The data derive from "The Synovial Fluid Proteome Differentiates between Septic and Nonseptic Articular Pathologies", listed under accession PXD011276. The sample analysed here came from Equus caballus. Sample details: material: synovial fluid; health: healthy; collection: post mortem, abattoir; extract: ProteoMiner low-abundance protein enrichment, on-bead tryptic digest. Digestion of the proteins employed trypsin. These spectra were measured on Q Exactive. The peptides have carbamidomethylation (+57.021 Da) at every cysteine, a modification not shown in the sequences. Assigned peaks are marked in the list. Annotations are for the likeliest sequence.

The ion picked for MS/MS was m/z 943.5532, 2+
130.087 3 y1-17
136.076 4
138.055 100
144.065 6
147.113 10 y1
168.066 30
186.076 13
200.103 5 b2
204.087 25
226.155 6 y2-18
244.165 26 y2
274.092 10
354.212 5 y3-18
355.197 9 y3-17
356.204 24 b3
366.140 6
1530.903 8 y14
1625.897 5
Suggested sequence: AQRPPRPLSPISTIQPK
Posterior probability: 90%
Elemental formula: C84H144N26O23 | Precursor mass error: +1.1 ppm | Explained intensity: 33% | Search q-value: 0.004 | Residues the ladder does not order: A1-Q2, P4-Q15